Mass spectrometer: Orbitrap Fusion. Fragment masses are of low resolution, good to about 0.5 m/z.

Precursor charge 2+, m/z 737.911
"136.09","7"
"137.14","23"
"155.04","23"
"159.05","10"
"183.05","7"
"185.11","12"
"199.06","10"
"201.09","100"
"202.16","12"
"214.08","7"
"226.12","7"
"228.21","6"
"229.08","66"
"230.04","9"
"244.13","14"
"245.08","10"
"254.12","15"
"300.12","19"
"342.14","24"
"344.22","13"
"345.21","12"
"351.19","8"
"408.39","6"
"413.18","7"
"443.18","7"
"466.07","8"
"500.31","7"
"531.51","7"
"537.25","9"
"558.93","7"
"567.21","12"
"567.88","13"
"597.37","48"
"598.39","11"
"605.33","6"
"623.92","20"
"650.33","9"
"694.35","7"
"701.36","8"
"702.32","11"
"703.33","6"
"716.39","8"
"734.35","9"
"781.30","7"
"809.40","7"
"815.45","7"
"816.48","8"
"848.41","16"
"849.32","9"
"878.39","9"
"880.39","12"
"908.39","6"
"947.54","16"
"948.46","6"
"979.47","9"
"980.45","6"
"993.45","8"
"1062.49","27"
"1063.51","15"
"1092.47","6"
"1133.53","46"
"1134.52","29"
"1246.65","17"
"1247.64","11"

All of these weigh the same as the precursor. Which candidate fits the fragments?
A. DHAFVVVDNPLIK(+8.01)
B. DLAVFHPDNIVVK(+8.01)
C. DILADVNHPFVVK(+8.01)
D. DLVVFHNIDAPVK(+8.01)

Option C: DILADVNHPFVVK(+8.01). Matched b and y fragment ions: 1 for A, 8 for B, 17 for C and 9 for D.

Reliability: 0.99
Ions assigned:
y1	155.04
y2	254.12
y4	500.31
y5	597.37
y6	734.35
y7	848.41
y8	947.54
y9	1062.49
y10	1133.53
y10 2+	567.21
y11	1246.65
y11 2+	623.92
b2	229.08
b3	342.14
b4	413.18
b8	878.39
y1-H2O	137.14
y6-H2O	716.39
a2	201.09
y5 13C	598.39
y7 13C	849.32
y8 13C	948.46
y9 13C	1063.51
y10 13C	1134.52
y11 13C	1247.64